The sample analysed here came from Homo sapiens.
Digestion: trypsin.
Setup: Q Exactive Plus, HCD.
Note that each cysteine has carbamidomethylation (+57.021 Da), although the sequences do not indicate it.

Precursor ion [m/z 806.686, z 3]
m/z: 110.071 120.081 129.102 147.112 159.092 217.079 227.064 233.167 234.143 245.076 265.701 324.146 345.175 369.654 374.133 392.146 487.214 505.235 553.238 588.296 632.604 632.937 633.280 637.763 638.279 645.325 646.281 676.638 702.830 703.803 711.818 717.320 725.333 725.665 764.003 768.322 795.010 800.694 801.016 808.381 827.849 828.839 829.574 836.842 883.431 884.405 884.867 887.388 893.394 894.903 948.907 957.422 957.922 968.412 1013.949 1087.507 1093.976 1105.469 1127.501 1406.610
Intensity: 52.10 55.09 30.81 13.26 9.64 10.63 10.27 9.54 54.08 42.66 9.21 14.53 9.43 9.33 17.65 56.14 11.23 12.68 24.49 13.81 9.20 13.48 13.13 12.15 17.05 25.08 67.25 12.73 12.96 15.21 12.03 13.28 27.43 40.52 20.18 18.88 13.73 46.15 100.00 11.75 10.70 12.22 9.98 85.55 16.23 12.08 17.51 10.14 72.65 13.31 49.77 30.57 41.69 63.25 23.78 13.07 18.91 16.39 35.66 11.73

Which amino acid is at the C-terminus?
K (lysine).

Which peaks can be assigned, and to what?
147.112 [y1+] | 234.143 [y2+] | 588.296 [y5+] | 645.325 [y6+] | 968.412 [y8+] | 1105.469 [y9+] | 553.238 [y9++] | 646.281 [y10++] | 703.803 [y11++] | 768.322 [y12++] | 836.842 [y13++] | 893.394 [y14++] | 957.422 [y15++] | 1013.949 [y16++] | 1087.507 [y17++] | 725.333 [y17+++] | 245.076 [b2+] | 392.146 [b3+] | 505.235 [b4+] | 633.280 [b5+] | 883.431 [b7+] | 1127.501 [b9+] | 129.102 [y1-H2O+] | 345.175 [y3-H2O+] | 637.763 [y10-NH3++] | 827.849 [y13-H2O++] | 884.867 [y14-NH3++] | 948.907 [y15-NH3++] | 227.064 [b2-H2O+] | 374.133 [b3-H2O+] | 487.214 [b4-H2O+] | 717.320 [b11-NH3++] | 217.079 [a2+] | 800.694 [precursor-H2O+++] | 801.016 [precursor-NH3+++] | 324.146 [internal-WH] | 110.071 [immonium H] | 120.081 [immonium F] | 159.092 [immonium W] | 725.665 [y17+++ isotope] | 957.922 [y15++ isotope]

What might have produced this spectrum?
EDFLQLHEDWHYCGPQESK (confidence 99%)